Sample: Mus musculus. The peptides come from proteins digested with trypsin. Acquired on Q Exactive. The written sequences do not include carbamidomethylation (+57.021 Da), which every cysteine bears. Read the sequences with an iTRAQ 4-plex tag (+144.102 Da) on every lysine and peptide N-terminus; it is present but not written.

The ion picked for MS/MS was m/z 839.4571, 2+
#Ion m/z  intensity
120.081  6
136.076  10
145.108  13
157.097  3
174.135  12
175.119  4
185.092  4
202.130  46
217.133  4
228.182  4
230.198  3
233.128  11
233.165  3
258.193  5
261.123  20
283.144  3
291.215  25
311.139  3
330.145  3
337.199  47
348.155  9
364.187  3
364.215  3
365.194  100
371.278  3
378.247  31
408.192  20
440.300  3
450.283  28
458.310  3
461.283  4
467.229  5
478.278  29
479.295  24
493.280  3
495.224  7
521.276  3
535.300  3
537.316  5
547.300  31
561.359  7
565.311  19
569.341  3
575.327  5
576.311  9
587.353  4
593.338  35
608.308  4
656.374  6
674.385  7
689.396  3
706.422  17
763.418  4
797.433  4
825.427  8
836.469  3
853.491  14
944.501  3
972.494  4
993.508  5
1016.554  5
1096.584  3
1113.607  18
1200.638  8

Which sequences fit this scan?
GYISPYFINTSK (99%)

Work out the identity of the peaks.
365.194	b2
337.199	a2
202.130	b1
593.338	y4
378.247	y2
547.300	b4-H2O
478.278	b3
450.283	a3
291.215	y1
479.295	y3
408.192	internal PYF
261.123	internal PY
565.311	b4
1113.607	y8
706.422	y5
853.491	y6
145.108	intact tag
174.135	a1
233.128	internal PY-CO
136.076	Imm-Y
348.155	internal SPY
576.311	y4-NH3
1200.638	y9
825.427	b6
495.224	internal SPYF
120.081	Imm-F
575.327	y4-H2O
537.316	a4
1016.554	y7
185.092	internal SP
972.494	b7
461.283	y3-H2O
797.433	a6
157.097	internal SP-CO
311.139	internal YF
1096.584	y8-NH3
944.501	a7
330.145	internal SPY-H2O
521.276	internal PYFI
283.144	internal YF-CO
689.396	y5-NH3
836.469	y6-NH3
364.187	internal YIS

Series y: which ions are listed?
y1, y2, y3, y4, y5, y6, y7, y8 and y9.

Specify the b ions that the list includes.
b1, b2, b3, b4, b6 and b7.